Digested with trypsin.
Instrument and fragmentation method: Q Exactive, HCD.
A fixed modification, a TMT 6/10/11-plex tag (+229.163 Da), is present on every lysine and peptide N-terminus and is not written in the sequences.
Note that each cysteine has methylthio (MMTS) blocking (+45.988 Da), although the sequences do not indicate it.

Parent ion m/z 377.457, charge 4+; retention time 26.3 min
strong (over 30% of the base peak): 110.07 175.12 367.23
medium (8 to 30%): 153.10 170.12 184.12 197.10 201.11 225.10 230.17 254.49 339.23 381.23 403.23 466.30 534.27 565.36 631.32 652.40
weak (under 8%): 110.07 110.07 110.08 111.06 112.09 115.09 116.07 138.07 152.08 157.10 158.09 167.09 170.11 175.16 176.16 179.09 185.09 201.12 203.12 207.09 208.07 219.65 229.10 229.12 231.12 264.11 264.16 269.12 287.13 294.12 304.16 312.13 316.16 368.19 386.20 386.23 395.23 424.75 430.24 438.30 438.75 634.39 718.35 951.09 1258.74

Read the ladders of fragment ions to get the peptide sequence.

The precursor appears at m/z 377.457 with charge 4+; its neutral mass is 1505.799 Da.

y ladder, read from the C-terminal end, beginning with water plus a proton (19.018):
y1 175.12: +156.10 = R
y2 304.16: +129.04 = E
y3 403.23: +99.07 = V
y4 534.27: +131.04 = M
y5 631.32: +97.05 = P
y6 718.35: +87.03 = S
Remaining mass between the last y ion and MH+: 788.46 = a gap, not read here

b ions read from the N-terminal end; the starting point is a proton (1.007):
b1 367.23: +366.22 = H with the terminal +229.16
b2 466.30: +99.07 = V
b3 565.36: +99.06 = V
b4 652.40: +87.04 = S

The complement of y 718.35 lies 137.06 from b 652.40: H

Calculated mass 1505.798 Da; matched peptide HVVSHSPMVER.

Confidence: high
What each peak is:
m/z 110.07: H immonium
m/z 367.23: b1
m/z 175.12: y1
m/z 230.17: intact tag
m/z 534.27: y4
m/z 403.23: y3
m/z 466.30: b2
m/z 225.10: int(SH)
m/z 565.36: b3
m/z 631.32: y5
m/z 197.10: int(SH-CO)
m/z 652.40: b4
m/z 184.12: b1 2+
m/z 201.11: int(PM-CO)
m/z 339.23: a1
m/z 634.39: b4-H2O
m/z 304.16: y2
m/z 229.10: int(PM)
m/z 287.13: y2-NH3
m/z 158.09: y1-NH3
m/z 203.12: int(MV-CO)
m/z 438.30: a2
m/z 438.75: b6 2+
m/z 207.09: int(SH-H2O)
m/z 231.12: int(MV)
m/z 718.35: y6
m/z 201.12: int(VE-CO)
m/z 316.16: y5 2+
m/z 112.09: R-NH3 immonium
m/z 294.12: int(SHS-H2O)
m/z 229.12: int(VE)
m/z 395.23: b5 2+
m/z 386.20: y3-NH3
m/z 157.10: int(SP-CO)
m/z 312.13: int(SHS)
m/z 386.23: b5-H2O 2+
m/z 185.09: int(SP)